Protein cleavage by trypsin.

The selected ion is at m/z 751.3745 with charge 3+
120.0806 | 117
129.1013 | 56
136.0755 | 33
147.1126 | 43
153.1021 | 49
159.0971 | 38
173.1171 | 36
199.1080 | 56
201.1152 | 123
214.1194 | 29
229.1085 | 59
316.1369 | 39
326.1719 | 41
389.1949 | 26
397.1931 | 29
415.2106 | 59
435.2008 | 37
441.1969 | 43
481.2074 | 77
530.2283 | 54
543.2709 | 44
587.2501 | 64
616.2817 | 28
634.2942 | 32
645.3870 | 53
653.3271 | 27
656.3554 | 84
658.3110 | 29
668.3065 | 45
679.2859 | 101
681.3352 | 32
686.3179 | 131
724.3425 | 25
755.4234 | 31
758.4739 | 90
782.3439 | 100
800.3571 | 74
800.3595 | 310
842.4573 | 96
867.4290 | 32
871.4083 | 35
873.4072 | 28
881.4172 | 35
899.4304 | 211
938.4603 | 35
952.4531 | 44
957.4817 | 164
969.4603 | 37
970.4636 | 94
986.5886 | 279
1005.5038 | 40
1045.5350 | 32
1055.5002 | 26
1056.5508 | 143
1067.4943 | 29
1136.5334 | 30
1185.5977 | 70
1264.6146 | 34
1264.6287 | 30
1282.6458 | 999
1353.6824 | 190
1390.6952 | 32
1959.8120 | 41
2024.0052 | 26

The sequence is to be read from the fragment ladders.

Converting the precursor at m/z 751.3745 (3+) to neutral mass gives 2251.102 Da.

y ions in order from the C-terminus, measured from water plus a proton (19.018):
y1 147.1126: +128.0948 = K
y3 415.2106: +268.0980 = a gap that fits H + M (order open)
y4 543.2709: +128.0603 = Q
y5 656.3554: +113.0845 = L/I
y6 755.4234: +99.0680 = V
y7 842.4573: +87.0339 = S
y8 957.4817: +115.0244 = D
y9 1056.5508: +99.0691 = V
y10 1185.5977: +129.0469 = E
y11 1282.6458: +97.0481 = P
y12 1353.6824: +71.0366 = A
y? 2024.0052: +670.3228 = a gap, left open
From: last y ion; to: whole peptide (MH+); difference: 228.10 = a gap that fits D + L/I, or E + V, or M + P, or N + N (order open)

b series, N-terminal end first, starting from the mass of a proton (1.007):
b? 530.2283: +529.2210 = a gap, left open
b? 587.2501: +57.0218 = G
b? 686.3179: +99.0678 = V
b? 800.3595: +114.0416 = N
b? 899.4304: +99.0709 = V
b? 970.4636: +71.0332 = A

Across the two ladders, b 530.2283 to the complement of y 2024.0052: 301.12 = a gap that fits D + W (order open)

Sequence with mass gaps: {228.10}{301.12}GVNVAPEVDSVLQ{268.0980}K. Each L may be isoleucine.

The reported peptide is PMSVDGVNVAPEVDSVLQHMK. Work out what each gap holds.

228.10 = PM (calculated 228.093)
301.12 = SVD (calculated 301.127)
268.0980 = HM (calculated 268.099)
Total: 2251.098 Da calculated, 2251.102 Da from the precursor.

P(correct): 0.99
Peak identities: 1282.6458 y11 | 800.3595 b8 | 899.4304 b9 | 1353.6824 y12 | 957.4817 y8 | 1056.5508 y9 | 686.3179 b7 | 782.3439 b8-H2O | 842.4573 y7 | 970.4636 b10 | 656.3554 y5 | 1185.5977 y10 | 587.2501 b6 | 415.2106 y3 | 129.1013 y1-H2O | 530.2283 b5 | 668.3065 b7-H2O | 543.2709 y4 | 952.4531 b10-H2O | 147.1126 y1 | 441.1969 internal PEVD | 326.1719 internal PEV | 881.4172 b9-H2O | 755.4234 y6 | 1264.6287 y11-H2O | 214.1194 internal VN | 397.1931 b4-H2O | 2024.0052 y19